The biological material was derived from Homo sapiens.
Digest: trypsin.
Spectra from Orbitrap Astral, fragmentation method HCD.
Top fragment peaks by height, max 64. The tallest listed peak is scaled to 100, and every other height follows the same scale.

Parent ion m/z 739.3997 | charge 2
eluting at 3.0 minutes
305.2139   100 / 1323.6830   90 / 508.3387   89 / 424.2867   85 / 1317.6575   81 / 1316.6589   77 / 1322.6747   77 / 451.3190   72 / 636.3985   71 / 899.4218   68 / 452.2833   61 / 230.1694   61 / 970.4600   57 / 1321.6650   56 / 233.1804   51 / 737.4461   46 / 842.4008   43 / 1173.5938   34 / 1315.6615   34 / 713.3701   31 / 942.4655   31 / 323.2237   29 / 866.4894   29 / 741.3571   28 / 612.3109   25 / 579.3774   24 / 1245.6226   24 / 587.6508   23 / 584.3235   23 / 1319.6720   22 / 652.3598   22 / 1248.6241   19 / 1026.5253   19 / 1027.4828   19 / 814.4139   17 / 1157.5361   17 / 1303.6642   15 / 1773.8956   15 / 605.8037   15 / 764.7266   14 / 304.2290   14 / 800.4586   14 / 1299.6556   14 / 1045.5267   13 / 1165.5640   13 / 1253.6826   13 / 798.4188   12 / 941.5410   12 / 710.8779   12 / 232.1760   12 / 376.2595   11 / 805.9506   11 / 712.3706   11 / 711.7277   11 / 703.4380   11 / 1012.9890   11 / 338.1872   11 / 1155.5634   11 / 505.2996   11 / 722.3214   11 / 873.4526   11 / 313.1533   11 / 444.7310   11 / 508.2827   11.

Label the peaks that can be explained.
tag ion 305.2139 | a1+ 424.2867 | y1+ 451.3190 | b1+ 452.2833 | y2+ 508.3387 | y3+ 579.3774 | a2+ 584.3235 | b2+ 612.3109 | y4+ 636.3985 | y5+ 737.4461 | b3+ 741.3571 | b4+ 842.4008 | y6+ 866.4894 | b5+ 899.4218 | a6+ 942.4655 | b6+ 970.4600 | y7+ 1026.5253 | b7+ 1027.4828

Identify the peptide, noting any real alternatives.
[TMTpro]-FC[Carbamidomethyl]ETGAGK[TMTpro]
Confidence: 0.99

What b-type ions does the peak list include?
b1, b2, b3, b4, b5, b6 and b7.

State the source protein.
Tubulin alpha-4A chain (TUBA4A, P68366), residues 53 to 60.